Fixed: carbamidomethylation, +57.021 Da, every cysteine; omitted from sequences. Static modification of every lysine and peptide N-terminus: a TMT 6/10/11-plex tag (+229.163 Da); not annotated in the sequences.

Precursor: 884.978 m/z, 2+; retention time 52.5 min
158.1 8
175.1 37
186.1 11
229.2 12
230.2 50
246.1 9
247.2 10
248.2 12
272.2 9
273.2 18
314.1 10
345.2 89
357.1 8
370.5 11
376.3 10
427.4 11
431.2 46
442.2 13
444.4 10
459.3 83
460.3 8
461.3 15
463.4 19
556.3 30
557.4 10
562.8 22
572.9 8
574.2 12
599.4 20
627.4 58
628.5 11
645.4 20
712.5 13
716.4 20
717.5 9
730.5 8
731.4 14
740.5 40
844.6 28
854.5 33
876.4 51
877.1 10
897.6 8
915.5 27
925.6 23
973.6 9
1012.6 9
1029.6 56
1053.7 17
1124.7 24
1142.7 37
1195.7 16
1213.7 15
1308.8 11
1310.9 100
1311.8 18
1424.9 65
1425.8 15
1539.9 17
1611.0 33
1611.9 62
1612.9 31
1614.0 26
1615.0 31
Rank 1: DNPALNAQAALSQAR, very strong, 99%
Modified residues: only the fixed ones | Chemical formula: C71[13C]4H126N23[15N]O25 | Calculated monoisotopic mass: 1767.9430 Da | Explained intensity: 70% | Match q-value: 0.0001 | Order not shown by the fragments: S12-Q13
Matched peaks:
| m/z | ion |
|---|---|
| 175.1 | y1 |
| 246.1 | y2 |
| 461.3 | y4 |
| 645.4 | y6 |
| 716.4 | y7 |
| 844.6 | y8 |
| 915.5 | y9 |
| 1029.6 | y10 |
| 1142.7 | y11 |
| 1213.7 | y12 |
| 1310.9 | y13 |
| 1424.9 | y14 |
| 345.2 | b1 |
| 459.3 | b2 |
| 556.3 | b3 |
| 627.4 | b4 |
| 740.5 | b5 |
| 854.5 | b6 |
| 925.6 | b7 |
| 1053.7 | b8 |
| 1124.7 | b9 |
| 1195.7 | b10 |
| 1308.8 | b11 |
| 158.1 | y1-NH3 |
| 229.2 | y2-NH3 |
| 444.4 | y4-NH3 |
| 1012.6 | y10-NH3 |
| 442.2 | b2-NH3 |
| 431.2 | a2 |
| 599.4 | a4 |
| 712.5 | a5 |
| 897.6 | y9-H2O or a7 |
| 876.4 | prec-H2O++ |
| 460.3 | b2 iso1 |
| 628.5 | b4 iso1 |
| 717.5 | y7 iso1 |
| 1311.8 | y13 iso1 |
| 1425.8 | y14 iso1 |

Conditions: Species sampled: Homo sapiens. Proteolysis was carried out with trypsin. The mass spectrometer used was Orbitrap Fusion, with HCD as the fragmentation method. Fragment tolerance: 0.5 m/z.